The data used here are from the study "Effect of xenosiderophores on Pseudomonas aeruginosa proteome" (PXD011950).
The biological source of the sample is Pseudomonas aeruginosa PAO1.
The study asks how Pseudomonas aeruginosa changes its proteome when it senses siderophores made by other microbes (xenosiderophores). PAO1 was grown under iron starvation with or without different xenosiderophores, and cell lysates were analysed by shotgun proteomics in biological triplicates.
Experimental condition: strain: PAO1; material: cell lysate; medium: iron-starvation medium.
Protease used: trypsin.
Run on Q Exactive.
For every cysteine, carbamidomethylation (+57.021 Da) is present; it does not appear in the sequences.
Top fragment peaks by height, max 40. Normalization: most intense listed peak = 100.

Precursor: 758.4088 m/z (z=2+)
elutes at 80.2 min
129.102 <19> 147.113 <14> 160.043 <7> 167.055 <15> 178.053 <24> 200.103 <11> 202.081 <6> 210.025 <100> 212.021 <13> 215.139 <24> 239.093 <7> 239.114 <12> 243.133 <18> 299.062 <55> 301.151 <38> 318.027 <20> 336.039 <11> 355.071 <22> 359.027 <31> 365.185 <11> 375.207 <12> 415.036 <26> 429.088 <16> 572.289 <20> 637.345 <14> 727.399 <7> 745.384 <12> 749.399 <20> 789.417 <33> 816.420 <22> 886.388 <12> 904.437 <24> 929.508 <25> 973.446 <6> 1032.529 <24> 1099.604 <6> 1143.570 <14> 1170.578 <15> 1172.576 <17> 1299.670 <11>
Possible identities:
1. EILQKDPVIDSMK | 99%
Calculated monoisotopic mass: 1514.8014 Da | Matched intensity: 30% | Bond coverage: 6 of 12 | Taxon: Pseudomonas aeruginosa | Order not shown by the fragments: E1-I2, L3-Q4, P7-D10, S11-M12
Fragment matches: y1-H2O (129.102), y1 (147.113), a2 (215.139), b2 (243.133), y3 (365.185), y10-NH3++ (572.289), y11++ (637.345), b6 (727.399), parent-H2O++ (749.399), y7 (789.417), y8 (904.437), y9 (1032.529), y10-NH3 (1143.570)